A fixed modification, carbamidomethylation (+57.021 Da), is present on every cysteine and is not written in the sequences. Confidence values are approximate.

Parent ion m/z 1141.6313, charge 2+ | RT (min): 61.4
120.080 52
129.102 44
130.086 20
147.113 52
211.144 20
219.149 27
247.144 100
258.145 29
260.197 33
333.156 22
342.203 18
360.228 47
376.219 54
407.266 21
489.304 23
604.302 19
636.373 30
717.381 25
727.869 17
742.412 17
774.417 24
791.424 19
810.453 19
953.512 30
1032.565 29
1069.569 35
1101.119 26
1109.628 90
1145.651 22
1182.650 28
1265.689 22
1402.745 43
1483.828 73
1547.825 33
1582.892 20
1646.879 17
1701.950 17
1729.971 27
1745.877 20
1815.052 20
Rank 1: IRM[Oxidation]NFIQLLSSIDVFLTQK, highly likely, 90%
Precursor mass error: -1.0 ppm | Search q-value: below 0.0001
Fragment assignments:
mz,ion
120.08,imm. F
129.10,y1-H2O
130.09,y1-NH3
147.11,y1
258.15,y2-NH3
376.22,y3
489.30,y4
636.37,y5
774.42,b13²⁺
791.42,b6
1032.57,b8
1109.63,precursor-CH4SO²⁺
1145.65,b9
1483.83,b13-CH4SO
1547.83,b13
1582.89,b14-CH4SO
1646.88,b14
1729.97,b15-CH4SO
Probably co-isolated: VFIIDEVHM[Oxidation]LSTAAFNAFLK [z=2] - b2 247.14, y2 260.20, b3 360.23, y3 407.27, b6 717.38, y7 810.45, b8 953.51, y10 1069.57, y11 1182.65

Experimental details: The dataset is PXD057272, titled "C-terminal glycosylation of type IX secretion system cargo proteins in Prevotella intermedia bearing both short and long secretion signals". Derived from Prevotella intermedia ATCC 25611 = DSM 20706. Experimental condition: strain: ATCC 25611; medium: brain-heart infusion and tryptic soy broth with hemin, vitamin K and cysteine; time: 24 h growth. The proteins had been digested by trypsin. The mass spectrometer used for acquisition was Orbitrap Fusion Lumos.